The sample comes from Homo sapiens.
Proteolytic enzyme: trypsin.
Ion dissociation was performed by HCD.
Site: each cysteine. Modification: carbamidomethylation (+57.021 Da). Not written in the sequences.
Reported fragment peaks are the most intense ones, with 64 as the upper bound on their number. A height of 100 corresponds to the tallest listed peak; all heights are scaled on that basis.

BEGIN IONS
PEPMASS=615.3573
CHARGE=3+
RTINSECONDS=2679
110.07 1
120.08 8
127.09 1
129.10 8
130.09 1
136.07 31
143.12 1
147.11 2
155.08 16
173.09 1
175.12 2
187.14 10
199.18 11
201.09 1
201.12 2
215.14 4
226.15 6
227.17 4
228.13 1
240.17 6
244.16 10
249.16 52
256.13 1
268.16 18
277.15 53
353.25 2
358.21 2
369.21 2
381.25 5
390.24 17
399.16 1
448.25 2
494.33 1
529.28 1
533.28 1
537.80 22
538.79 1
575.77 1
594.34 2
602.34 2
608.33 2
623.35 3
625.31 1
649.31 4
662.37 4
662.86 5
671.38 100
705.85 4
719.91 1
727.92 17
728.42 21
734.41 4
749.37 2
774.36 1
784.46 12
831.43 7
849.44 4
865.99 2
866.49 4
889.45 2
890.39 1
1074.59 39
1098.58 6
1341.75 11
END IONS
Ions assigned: {"147.11": "y1+", "244.16": "y2+", "358.21": "y3+", "734.41": "y6+", "849.44": "y7+", "1074.59": "y9+", "537.80": "y9++", "594.34": "y10++", "1341.75": "y12+", "671.38": "y12++", "727.92": "y13++", "784.46": "y14++", "865.99": "y15++", "277.15": "b2+", "390.24": "b3+", "129.10": "y1-H2O+", "130.09": "y1-NH3+", "226.15": "y2-H2O+", "831.43": "y7-H2O+", "529.28": "y9-NH3++", "662.37": "y12-H2O++", "662.86": "y12-NH3++", "249.16": "a2+", "127.09": "PG-CO internal", "155.08": "PG internal", "199.18": "II-CO internal", "227.17": "II internal", "268.16": "IPG internal", "381.25": "IIPG internal", "608.33": "PGIPKD internal", "120.08": "imm. F", "136.07": "imm. Y", "728.42": "y13++ isotope"}
Proposed sequence: LYIIPGIPKDTKFNPK
Probability correct: 99%
PTMs: none; Elemental formula: C89H142N20O22; Calculated mass: 1843.0608 Da; Mass error: -5.8 ppm; Share of listed intensity explained: 87%; Protein: m7GpppN-mRNA hydrolase (DCP2, Q8IU60); Location: 174-189; Organism: Homo sapiens; Observed mass: 1843.050 Da; Order not fixed by the main ion series: P5-G6, P8-K9, T11-F13